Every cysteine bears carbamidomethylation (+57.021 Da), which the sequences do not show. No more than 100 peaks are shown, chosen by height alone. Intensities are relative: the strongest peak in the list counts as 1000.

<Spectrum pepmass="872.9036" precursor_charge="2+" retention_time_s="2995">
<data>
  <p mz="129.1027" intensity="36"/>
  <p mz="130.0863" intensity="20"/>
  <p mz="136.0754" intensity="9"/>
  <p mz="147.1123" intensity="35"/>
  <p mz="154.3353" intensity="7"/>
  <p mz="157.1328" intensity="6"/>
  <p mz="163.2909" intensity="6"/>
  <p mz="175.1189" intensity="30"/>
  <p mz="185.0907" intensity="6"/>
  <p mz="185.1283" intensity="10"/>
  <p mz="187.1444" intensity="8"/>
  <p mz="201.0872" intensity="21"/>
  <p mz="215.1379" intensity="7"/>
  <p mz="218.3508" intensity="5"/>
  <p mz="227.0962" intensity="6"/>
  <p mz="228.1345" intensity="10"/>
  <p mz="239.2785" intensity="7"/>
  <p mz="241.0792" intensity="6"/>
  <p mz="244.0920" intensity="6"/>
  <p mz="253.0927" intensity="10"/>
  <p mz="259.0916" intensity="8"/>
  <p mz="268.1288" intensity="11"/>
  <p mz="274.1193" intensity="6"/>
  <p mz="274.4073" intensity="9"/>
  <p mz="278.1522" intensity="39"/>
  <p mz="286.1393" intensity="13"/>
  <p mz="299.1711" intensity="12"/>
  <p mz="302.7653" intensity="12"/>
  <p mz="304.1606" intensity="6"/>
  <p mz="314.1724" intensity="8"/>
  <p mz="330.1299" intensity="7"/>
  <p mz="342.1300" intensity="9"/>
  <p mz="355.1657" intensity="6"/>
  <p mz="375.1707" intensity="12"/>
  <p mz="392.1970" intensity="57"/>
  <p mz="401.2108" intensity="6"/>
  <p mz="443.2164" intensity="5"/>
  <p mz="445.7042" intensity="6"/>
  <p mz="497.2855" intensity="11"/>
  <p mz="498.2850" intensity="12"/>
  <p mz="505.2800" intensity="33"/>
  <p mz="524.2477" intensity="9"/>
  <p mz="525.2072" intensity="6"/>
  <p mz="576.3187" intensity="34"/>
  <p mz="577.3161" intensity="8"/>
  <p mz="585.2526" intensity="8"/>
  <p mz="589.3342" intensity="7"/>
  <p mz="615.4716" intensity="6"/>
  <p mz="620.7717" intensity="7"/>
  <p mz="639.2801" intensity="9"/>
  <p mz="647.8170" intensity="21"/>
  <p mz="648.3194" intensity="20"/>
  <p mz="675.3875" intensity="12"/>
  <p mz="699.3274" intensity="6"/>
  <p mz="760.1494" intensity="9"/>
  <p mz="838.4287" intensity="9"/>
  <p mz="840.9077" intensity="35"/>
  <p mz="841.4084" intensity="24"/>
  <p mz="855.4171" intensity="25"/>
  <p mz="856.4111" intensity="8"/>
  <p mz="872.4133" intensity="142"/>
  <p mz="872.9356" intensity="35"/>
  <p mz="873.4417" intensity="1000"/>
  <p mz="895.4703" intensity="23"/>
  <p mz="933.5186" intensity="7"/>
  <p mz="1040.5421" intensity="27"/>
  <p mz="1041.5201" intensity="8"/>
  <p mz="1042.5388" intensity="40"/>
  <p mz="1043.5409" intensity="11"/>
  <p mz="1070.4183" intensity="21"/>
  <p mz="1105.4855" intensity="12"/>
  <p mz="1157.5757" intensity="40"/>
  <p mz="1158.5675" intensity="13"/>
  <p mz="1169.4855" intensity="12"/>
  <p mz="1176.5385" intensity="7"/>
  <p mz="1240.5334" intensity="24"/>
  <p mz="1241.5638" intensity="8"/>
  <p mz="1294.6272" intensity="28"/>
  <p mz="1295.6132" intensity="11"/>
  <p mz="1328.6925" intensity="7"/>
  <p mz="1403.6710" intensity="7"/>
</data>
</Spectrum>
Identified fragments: [(147.1123, "y1"), (278.1522, "y2"), (392.1970, "y3"), (505.2800, "y4"), (576.3187, "y5"), (675.3875, "y6"), (895.4703, "y8"), (1042.5388, "y9"), (1157.5757, "y10"), (1294.6272, "y11"), (647.8170, "y11^2+"), (1070.4183, "b9"), (1169.4855, "b10"), (585.2526, "b10^2+"), (1240.5334, "b11"), (620.7717, "b11^2+"), (129.1027, "y1-18"), (130.0863, "y1-17"), (375.1707, "y3-17"), (185.0907, "b2-18"), (286.1393, "b3-18"), (524.2477, "b5-64"), (1176.5385, "b11-64"), (840.9077, "p-64^2+"), (157.1328, "int. AL-28"), (185.1283, "int. AL"), (228.1345, "int. LN"), (253.0927, "int. HD"), (299.1711, "int. ALN"), (136.0754, "immonium Y"), (648.3194, "y11^2+ isotope"), (841.4084, "p-64^2+ isotope"), (1043.5409, "y9 isotope")]
Matches:
1) TTTM(ox)HDFGYVALNMK | 0.99
Modified residues: oxidation on M4
Elemental formula: C76H117N19O24S2
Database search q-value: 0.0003
Protein: Titin (sls, Q9I7U4)
Location: 1739-1753
Species: Drosophila melanogaster
Measured neutral mass: 1743.793 Da

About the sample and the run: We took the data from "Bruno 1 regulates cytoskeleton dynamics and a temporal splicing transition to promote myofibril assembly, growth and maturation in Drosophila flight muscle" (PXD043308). Origin (species): Drosophila melanogaster. The sample: material: flight muscle. Cleavage enzyme: trypsin. The instrument was Q Exactive HF, and the fragmentation method was HCD.